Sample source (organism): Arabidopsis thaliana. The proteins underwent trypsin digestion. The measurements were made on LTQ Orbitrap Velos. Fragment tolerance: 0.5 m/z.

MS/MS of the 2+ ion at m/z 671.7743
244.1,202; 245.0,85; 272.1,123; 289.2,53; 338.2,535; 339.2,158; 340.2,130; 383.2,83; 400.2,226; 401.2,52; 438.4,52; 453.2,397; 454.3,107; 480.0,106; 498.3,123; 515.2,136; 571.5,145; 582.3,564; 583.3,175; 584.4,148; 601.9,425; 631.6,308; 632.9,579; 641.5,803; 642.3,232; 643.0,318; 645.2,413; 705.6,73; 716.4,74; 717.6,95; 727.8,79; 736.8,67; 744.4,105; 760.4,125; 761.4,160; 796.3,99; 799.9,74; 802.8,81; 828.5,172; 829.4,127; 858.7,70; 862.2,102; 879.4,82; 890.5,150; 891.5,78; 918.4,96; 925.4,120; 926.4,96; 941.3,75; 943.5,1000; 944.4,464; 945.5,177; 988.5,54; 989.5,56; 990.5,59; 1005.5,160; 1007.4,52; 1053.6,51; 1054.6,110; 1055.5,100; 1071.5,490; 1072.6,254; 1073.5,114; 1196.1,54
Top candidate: DGEVNMDEFMR
ID confidence: 0.80
Lower-ranked matches: DGVENMDEFMR (0.10)
Annotation for the first candidate:
244.1,202 ?; 245.0,85 ?; 272.1,123 ?; 289.2,53 y2-NH3+; 338.2,535 ?; 339.2,158 ?; 340.2,130 ?; 383.2,83 b4-H2O+; 400.2,226 ?; 401.2,52 ?; 438.4,52 ?; 453.2,397 y3+; 454.3,107 y3+ isotope; 480.0,106 ?; 498.3,123 b5-NH3+; 515.2,136 b5+; 571.5,145 ?; 582.3,564 y4+; 583.3,175 y4+ isotope; 584.4,148 ?; 601.9,425 ?; 631.6,308 ?; 632.9,579 ?; 641.5,803 ?; 642.3,232 ?; 643.0,318 ?; 645.2,413 ?; 705.6,73 ?; 716.4,74 ?; 717.6,95 ?; 727.8,79 ?; 736.8,67 ?; 744.4,105 b7-NH3+; 760.4,125 ?; 761.4,160 b7+; 796.3,99 ?; 799.9,74 ?; 802.8,81 ?; 828.5,172 y6+; 829.4,127 ?; 858.7,70 ?; 862.2,102 ?; 879.4,82 ?; 890.5,150 b8+; 891.5,78 b8+ isotope; 918.4,96 ?; 925.4,120 y7-NH3+; 926.4,96 ?; 941.3,75 ?; 943.5,1000 ?; 944.4,464 ?; 945.5,177 ?; 988.5,54 ?; 989.5,56 ?; 990.5,59 ?; 1005.5,160 ?; 1007.4,52 ?; 1053.6,51 ?; 1054.6,110 ?; 1055.5,100 ?; 1071.5,490 ?; 1072.6,254 ?; 1073.5,114 ?; 1196.1,54 ?